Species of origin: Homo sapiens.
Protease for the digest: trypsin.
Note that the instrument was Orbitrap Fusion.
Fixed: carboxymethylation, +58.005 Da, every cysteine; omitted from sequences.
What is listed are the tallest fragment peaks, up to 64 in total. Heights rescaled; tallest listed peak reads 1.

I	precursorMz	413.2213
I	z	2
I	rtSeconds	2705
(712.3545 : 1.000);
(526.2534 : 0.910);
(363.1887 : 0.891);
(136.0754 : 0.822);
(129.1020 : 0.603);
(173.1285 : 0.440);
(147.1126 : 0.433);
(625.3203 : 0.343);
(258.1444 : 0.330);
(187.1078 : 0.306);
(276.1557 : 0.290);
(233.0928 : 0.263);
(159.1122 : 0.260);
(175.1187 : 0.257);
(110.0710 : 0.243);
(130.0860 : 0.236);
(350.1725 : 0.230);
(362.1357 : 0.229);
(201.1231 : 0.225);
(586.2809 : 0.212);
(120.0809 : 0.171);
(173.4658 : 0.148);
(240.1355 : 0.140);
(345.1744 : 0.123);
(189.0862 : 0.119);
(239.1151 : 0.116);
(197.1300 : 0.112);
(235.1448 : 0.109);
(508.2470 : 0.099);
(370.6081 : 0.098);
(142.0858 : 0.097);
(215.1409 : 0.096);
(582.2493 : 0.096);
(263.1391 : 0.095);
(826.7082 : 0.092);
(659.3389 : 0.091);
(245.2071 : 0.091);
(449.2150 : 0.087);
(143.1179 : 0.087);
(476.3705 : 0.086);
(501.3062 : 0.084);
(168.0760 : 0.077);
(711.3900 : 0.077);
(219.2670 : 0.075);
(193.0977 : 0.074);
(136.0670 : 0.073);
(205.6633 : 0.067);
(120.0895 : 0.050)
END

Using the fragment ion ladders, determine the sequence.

Precursor: m/z 413.2213; charge: 2+; neutral mass: 824.428 Da.

y ladder (C-terminus first), start = water + proton (19.018):
y1 147.1126: +128.0948 = K
y2 276.1557: +129.0431 = E
y3 363.1887: +87.0330 = S
y4 526.2534: +163.0647 = Y
y5 625.3203: +99.0669 = V
y6 712.3545: +87.0342 = S
Final y -> MH+: 113.08 = L/I

matched_peptide = ISVYSEK; calculated_mass = 824.428 Da. The steps do not tell L from I, so the letters chosen there are not shown by the ladders.

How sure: confident, 99%
Fragment assignments:
147.1126 → y1
276.1557 → y2
363.1887 → y3
526.2534 → y4
625.3203 → y5
712.3545 → y6
201.1231 → b2
129.1020 → y1-H2O
130.0860 → y1-NH3
258.1444 → y2-H2O
345.1744 → y3-H2O
508.2470 → y4-H2O
173.1285 → a2
159.1122 → internal SV-CO
187.1078 → internal SV
235.1448 → internal VY-CO
263.1391 → internal VY
350.1725 → internal SVY
136.0754 → immonium Y